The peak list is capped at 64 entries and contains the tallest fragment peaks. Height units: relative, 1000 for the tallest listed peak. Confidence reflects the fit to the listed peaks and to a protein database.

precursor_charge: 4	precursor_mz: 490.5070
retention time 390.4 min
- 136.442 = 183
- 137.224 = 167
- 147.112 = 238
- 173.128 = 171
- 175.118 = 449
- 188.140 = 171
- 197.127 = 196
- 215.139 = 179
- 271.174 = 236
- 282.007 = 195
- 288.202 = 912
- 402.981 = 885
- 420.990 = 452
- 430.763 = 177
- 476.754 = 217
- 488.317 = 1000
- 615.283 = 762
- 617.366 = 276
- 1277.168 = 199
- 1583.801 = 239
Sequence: VKEDDDLREEIESILR [0.90]
Modifications: none
Chemical formula: C82H139N23O32
Monoisotopic mass: 1957.9956 Da
Explained intensity: 46%
Bond coverage: 4 of 15
From protein: Cilia- and flagella-associated protein 43 (TRIADDRAFT_60769, B3S8W7)
Protein positions: 1398-1413
Measured neutral mass: 1957.999 Da
Fragment ions:
175.118	y1+
288.202	y2+
488.317	y4+
615.283	b10++
271.174	y2-NH3+

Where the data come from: Taxon: Trichoplax sp. H2. Recorded for this sample: material: whole animals. The sample was digested using trypsin. Data were collected with HCD fragmentation on Q Exactive.